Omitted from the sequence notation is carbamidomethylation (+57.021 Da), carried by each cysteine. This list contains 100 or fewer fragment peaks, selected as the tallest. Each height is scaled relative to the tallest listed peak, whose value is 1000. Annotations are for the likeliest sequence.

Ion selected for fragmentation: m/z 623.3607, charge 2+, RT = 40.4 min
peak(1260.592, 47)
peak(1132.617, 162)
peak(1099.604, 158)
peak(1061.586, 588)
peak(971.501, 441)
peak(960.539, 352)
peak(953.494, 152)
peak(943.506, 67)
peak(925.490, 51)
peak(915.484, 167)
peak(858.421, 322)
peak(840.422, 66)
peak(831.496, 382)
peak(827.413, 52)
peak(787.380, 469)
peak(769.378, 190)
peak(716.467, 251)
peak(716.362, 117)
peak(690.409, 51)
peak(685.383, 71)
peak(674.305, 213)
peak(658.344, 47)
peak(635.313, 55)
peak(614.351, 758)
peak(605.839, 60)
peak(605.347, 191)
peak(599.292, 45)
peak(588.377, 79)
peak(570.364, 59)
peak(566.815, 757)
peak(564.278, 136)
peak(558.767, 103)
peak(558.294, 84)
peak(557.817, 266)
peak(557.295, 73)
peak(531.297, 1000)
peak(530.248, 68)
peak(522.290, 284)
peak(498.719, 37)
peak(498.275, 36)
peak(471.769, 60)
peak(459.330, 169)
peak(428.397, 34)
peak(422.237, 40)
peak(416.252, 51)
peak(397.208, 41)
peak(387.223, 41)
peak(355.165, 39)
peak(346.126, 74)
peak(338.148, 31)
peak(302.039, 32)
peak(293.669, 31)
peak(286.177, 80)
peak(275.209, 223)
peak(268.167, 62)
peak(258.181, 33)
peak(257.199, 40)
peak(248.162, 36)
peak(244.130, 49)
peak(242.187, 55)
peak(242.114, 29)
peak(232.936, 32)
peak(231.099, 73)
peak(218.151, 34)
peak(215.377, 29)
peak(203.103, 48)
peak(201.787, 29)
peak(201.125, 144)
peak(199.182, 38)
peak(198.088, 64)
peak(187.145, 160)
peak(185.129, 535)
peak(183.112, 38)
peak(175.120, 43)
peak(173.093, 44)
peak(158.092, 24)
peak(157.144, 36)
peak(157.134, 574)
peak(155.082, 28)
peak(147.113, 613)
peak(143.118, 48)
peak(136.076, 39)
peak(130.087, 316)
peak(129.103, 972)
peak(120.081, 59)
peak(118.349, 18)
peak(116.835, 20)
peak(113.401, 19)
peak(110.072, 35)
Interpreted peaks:
- y(1)+, 147.113
- y(2)+, 275.209
- y(4)+, 459.330
- y(5)+, 588.377
- y(6)+, 716.467
- y(7)+, 831.496
- y(7)++, 416.252
- y(8)+, 960.539
- y(9)+, 1061.586
- y(9)++, 531.297
- y(10)+, 1132.617
- y(10)++, 566.815
- b(2)+, 185.129
- b(3)+, 286.177
- b(5)+, 530.248
- b(6)+, 658.344
- b(7)+, 787.380
- b(8)+, 858.421
- b(9)+, 971.501
- b(10)+, 1099.604
- y(1)-H2O+, 129.103
- y(1)-NH3+, 130.087
- y(2)-H2O+, 257.199
- y(5)-H2O+, 570.364
- y(8)-NH3+, 943.506
- y(8)-H2O++, 471.769
- y(9)-H2O++, 522.290
- y(10)-H2O++, 557.817
- b(3)-H2O+, 268.167
- b(4)-H2O+, 397.208
- b(7)-H2O+, 769.378
- b(9)-H2O+, 953.494
- a(2)+, 157.134
- a(3)+, 258.181
- precursor-H2O++, 614.351
- internal-AT-H2O, 155.082
- internal-AT, 173.093
- internal-TE-CO, 203.103
- internal-TE, 231.099
- internal-LK, 242.187
- internal-DK, 244.130
- internal-TED, 346.126
Peptide call: LATEDKEALKK
Probability correct: 0.99
Chemical formula: C54H96N14O19 | Theoretical neutral mass: 1244.6976 Da | Precursor error: +7.4 ppm | Explained intensity: 79% | Bond coverage: 10 of 10 | Neutral mass: 1244.707 Da

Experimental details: Organism: Homo sapiens. Method used for fragmentation: HCD.